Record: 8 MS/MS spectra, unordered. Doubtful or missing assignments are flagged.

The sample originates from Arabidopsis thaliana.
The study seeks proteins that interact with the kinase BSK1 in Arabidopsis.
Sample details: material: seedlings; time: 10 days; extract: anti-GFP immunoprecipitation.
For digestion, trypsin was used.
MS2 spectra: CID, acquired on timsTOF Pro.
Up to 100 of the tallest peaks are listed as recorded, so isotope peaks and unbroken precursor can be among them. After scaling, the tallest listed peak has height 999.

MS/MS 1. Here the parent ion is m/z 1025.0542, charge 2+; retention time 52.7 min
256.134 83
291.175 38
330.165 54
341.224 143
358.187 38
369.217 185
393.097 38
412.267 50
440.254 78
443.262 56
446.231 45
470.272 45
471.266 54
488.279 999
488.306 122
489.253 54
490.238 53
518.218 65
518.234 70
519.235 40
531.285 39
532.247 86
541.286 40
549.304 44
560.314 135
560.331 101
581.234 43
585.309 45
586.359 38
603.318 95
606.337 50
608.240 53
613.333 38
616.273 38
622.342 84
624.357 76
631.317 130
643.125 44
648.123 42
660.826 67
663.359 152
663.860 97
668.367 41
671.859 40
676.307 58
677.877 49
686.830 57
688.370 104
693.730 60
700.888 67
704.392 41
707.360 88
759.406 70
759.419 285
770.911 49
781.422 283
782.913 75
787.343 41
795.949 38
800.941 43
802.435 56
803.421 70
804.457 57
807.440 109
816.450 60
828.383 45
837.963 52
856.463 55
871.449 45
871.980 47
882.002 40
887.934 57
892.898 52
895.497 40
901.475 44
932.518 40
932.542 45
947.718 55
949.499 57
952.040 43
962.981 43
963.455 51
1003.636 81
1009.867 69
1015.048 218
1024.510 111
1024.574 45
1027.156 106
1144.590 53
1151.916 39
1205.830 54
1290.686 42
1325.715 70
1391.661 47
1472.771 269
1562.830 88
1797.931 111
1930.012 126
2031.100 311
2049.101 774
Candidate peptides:
1. VETGMIKPGMVVTFAPTGLT, 65%
2. something else, 35%
Peak identities: {"330.165": "b3", "369.217": "internal PTGL", "470.272": "y5-H2O", "488.279": "y5", "490.238": "a5", "518.234": "b5", "519.235": "b5 13C", "585.309": "internal PGMVVT", "603.318": "a6", "613.333": "b12-NH3^2", "631.317": "b6", "663.359": "b13-H2O^2", "663.860": "b13-H2O^2 13C", "688.370": "y7-H2O", "700.888": "y14-H2O^2", "759.406": "b7", "781.422": "b15^2", "807.440": "y8", "856.463": "b8", "871.449": "b17-H2O^2", "1290.686": "y13", "1325.715": "b13-H2O", "1472.771": "b14-H2O", "1930.012": "b19", "2049.101": "p"}

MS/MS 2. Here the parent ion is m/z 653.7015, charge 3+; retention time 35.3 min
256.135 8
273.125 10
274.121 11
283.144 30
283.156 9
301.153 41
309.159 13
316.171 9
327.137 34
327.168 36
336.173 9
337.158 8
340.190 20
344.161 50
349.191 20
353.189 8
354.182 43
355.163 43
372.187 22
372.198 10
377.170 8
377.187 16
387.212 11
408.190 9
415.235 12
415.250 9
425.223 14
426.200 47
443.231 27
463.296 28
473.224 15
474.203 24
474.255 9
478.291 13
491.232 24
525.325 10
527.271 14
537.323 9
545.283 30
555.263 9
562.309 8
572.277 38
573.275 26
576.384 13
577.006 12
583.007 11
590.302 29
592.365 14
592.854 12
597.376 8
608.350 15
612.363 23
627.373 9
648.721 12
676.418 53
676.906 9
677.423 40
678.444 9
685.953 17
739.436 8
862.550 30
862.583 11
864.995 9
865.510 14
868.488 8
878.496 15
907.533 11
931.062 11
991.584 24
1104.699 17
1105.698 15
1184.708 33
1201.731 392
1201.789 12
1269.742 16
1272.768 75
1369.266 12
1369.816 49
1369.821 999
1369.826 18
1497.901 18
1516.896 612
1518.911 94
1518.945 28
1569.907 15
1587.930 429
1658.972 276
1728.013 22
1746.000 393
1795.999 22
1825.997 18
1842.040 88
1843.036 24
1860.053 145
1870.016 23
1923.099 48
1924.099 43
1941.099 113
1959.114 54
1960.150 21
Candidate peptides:
1. VNSAAFPAPIEK[Carbamidomethyl]TISKTK, 70%
2. something else, 30%
Peak identities: {"273.125": "internal NSA", "283.144": "b3-H2O", "301.153": "b3", "316.171": "internal AFP", "340.190": "internal PIE", "344.161": "internal NSAA", "354.182": "b4-H2O", "355.163": "b4-NH3", "372.187": "b4", "377.187": "internal SAAF", "415.235": "a5", "425.223": "b5-H2O", "426.200": "b5-NH3", "443.231": "b5", "463.296": "y4", "562.309": "a6", "576.384": "y5", "590.302": "b6", "592.365": "y10-H2O^2", "592.854": "y10-NH3^2", "676.418": "y12-H2O^2", "676.906": "y12-NH3^2", "862.550": "y7", "864.995": "y16-NH3^2", "991.584": "y8", "1184.708": "y10-NH3", "1201.731": "y10", "1272.768": "y11", "1369.816": "y12", "1516.896": "y13", "1569.907": "y14-H2O", "1587.930": "y14", "1658.972": "y15", "1728.013": "y16-H2O", "1746.000": "y16", "1795.999": "b17-NH3", "1842.040": "y17-H2O", "1843.036": "y17-H2O 13C", "1860.053": "y17", "1959.114": "p"}

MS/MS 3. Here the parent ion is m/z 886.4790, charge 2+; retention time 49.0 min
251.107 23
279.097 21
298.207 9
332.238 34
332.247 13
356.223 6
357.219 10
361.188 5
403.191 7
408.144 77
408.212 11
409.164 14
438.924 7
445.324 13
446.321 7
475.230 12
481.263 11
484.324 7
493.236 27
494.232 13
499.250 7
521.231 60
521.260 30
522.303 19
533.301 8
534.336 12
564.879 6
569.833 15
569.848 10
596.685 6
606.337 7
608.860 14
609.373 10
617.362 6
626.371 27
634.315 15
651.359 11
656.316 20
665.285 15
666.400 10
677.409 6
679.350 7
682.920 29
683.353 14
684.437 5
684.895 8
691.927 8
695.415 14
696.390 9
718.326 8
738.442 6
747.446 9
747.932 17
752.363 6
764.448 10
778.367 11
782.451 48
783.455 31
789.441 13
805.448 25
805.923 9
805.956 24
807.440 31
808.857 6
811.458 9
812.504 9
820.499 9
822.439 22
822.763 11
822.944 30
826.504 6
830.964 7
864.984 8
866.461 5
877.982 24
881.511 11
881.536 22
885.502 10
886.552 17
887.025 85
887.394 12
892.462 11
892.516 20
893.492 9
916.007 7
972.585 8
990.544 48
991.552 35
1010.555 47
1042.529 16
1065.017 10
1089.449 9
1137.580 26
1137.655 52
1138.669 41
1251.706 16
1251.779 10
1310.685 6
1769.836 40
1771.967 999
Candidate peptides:
1. YDEIIKEVSSYLK[Carbamidomethyl]K, 70%
2. YDEIIKEVSSYLKK[Carbamidomethyl], 5%
3. something else, 25%
Peak identities under the best match: {"251.107": "a2", "279.097": "b2", "332.238": "y2", "408.144": "b3", "445.324": "y3", "493.236": "a4", "521.231": "b4", "569.833": "y9^2", "617.362": "y10-H2O^2", "626.371": "y10^2", "634.315": "b5", "677.409": "y5-H2O", "682.920": "y11^2", "695.415": "y5", "738.442": "y12-H2O^2", "747.446": "y12^2", "764.448": "y6-H2O", "782.451": "y6", "783.455": "y6 13C", "877.982": "p-NH3^2", "881.511": "y7", "1010.555": "y8", "1771.967": "p"}

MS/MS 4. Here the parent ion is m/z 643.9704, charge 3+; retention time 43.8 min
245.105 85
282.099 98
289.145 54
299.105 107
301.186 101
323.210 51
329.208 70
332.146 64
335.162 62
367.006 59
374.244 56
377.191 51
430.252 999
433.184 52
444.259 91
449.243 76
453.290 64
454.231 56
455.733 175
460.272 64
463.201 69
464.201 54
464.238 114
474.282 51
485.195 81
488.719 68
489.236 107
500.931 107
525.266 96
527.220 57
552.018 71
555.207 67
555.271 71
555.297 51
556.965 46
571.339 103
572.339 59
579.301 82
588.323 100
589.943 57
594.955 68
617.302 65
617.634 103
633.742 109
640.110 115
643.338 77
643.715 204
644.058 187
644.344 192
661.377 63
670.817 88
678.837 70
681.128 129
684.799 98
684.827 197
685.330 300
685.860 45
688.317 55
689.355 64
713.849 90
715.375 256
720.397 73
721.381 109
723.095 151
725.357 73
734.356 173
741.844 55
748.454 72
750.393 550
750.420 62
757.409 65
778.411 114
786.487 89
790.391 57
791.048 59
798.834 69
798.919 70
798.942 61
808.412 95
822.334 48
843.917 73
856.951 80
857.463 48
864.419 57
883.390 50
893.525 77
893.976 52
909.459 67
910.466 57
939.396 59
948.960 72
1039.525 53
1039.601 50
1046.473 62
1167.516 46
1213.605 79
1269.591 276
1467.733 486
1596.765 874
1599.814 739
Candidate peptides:
1. FWEVVC[Carbamidomethyl]AEH[Carbamidomethyl]GIDPTGR, 35%
2. something else, 65%
Peak identities: {"430.252": "y4", "463.201": "b3", "555.271": "y10^2", "684.827": "y12^2", "685.330": "y12^2 13C", "715.375": "y7", "725.357": "y13-H2O^2", "734.356": "y13^2", "741.844": "b12-H2O^2", "883.390": "y15-NH3^2", "909.459": "y8", "910.466": "y8 13C", "1269.591": "y11", "1467.733": "y13", "1596.765": "y14"}

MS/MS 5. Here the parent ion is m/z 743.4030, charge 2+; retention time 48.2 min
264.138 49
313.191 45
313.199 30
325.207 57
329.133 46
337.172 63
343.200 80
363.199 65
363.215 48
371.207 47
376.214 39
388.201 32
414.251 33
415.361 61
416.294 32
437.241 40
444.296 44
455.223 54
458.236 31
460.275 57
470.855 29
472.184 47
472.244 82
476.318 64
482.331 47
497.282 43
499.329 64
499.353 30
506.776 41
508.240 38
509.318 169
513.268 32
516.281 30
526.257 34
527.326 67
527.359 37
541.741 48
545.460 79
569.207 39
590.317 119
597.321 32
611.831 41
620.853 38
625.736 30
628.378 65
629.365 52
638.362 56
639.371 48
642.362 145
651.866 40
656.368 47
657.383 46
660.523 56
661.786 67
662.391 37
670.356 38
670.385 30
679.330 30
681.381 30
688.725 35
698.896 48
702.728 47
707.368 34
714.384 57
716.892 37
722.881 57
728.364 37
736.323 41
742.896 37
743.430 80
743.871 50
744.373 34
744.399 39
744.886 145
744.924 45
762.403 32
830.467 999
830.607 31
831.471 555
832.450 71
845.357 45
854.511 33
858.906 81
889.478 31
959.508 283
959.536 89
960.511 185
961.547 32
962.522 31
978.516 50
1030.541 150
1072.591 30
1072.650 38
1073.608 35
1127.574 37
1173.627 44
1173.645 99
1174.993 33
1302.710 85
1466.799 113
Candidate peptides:
1. ALQTLEPAWITSR, 70%
2. something else, 30%
Peak identities: {"313.191": "b3", "343.200": "internal LQT", "363.199": "y3", "472.244": "internal QTLE", "499.329": "a5", "509.318": "b5-H2O", "527.326": "b5", "628.378": "a6", "638.362": "b6-H2O", "639.371": "b6-H2O 13C", "656.368": "b6", "698.896": "y12-H2O^2", "830.467": "y7", "831.471": "y7 13C", "959.508": "y8", "960.511": "y8 13C", "1072.591": "y9", "1173.627": "y10"}

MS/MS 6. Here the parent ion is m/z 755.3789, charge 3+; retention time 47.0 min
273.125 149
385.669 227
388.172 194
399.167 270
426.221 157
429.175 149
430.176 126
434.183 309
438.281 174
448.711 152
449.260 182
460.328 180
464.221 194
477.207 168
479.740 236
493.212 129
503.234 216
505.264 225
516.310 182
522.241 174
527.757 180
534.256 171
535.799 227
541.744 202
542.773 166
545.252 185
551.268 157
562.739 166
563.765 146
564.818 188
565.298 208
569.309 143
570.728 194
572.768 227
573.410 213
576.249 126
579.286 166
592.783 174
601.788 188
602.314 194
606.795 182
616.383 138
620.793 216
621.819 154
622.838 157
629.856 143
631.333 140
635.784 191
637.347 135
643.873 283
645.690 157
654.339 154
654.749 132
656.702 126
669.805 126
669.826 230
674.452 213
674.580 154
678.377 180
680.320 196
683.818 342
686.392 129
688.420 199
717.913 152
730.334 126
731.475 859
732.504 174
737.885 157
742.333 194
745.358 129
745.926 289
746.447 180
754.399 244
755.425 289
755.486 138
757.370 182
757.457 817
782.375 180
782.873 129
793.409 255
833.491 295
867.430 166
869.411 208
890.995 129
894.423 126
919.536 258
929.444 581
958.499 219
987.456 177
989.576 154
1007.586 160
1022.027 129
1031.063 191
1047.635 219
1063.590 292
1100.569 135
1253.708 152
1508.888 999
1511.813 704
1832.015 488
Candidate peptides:
1. GFQVC[Carbamidomethyl]HSLGGGTGSGMGTLLISK, 80%
2. something else, 20%
Peak identities: {"522.241": "b10^2", "541.744": "b11-H2O^2", "573.410": "y5", "620.793": "b13-H2O^2", "631.333": "y14-NH3^2", "674.452": "y6", "731.475": "y7", "919.536": "y9", "929.444": "b8", "1022.027": "y21-NH3^2", "1063.590": "y11"}

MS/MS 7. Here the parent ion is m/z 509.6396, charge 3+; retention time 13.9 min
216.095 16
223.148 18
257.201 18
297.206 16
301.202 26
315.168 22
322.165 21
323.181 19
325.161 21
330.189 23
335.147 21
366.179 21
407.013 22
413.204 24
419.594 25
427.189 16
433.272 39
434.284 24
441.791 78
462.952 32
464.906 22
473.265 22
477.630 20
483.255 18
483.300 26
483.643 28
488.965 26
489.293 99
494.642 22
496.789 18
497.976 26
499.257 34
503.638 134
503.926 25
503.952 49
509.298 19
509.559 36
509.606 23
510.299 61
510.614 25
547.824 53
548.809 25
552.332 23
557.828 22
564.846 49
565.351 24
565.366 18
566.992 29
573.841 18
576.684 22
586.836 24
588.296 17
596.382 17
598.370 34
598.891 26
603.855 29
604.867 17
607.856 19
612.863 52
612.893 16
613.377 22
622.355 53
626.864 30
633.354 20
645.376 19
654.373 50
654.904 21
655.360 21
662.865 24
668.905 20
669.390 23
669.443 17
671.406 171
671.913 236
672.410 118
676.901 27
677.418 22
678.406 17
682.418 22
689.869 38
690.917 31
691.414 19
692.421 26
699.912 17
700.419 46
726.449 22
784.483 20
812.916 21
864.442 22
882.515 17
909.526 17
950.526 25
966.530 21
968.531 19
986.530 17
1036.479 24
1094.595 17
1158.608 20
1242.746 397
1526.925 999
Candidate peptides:
1. K[Carbamidomethyl]VNTLIRPDGTKK, 30%
2. [Carbamidomethyl]-KVNTLIRPDGTKK, 10%
3. something else, 60%
Peak identities under the best match: {"257.201": "a2", "323.181": "y6^2", "433.272": "y4", "441.791": "b7^2", "483.255": "b4-NH3", "503.638": "p-H2O^3", "547.824": "b9^2", "564.846": "y10^2", "565.351": "y10^2 13C", "612.863": "y11-H2O^2", "613.377": "b5", "626.864": "b11^2", "671.406": "y12^2", "671.913": "y12^2 13C", "672.410": "y12^2 13C2", "690.917": "b12^2", "691.414": "b12^2 13C", "726.449": "b6", "1242.746": "y11"}

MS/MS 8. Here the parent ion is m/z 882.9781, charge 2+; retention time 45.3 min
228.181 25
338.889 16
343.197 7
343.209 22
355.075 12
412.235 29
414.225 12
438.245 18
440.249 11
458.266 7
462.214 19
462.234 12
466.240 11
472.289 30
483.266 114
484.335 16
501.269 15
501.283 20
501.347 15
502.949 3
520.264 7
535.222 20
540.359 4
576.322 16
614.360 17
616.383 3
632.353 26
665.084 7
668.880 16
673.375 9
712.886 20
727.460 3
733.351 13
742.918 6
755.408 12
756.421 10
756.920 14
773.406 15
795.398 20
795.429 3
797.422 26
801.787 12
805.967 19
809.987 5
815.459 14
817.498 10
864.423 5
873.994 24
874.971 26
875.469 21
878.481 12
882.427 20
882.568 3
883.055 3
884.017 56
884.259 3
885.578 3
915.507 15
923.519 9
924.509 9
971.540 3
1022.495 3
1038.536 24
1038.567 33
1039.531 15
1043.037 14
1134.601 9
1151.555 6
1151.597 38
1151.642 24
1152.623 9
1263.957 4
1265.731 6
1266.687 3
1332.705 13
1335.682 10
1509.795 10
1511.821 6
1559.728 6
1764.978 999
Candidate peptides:
1. [Carbamidomethyl]-VVSSAIIDKYIGESAR, 40%
2. something else, 60%
Peak identities: {"343.197": "b3", "462.234": "y4", "483.266": "b5-H2O", "501.269": "b5", "576.322": "y10^2", "614.360": "b6", "632.353": "y6", "755.408": "y14^2", "795.398": "y7", "873.994": "p-H2O^2", "923.519": "y8", "1038.536": "y9", "1039.531": "y9 13C", "1134.601": "y10-NH3", "1151.597": "y10", "1509.795": "y14"}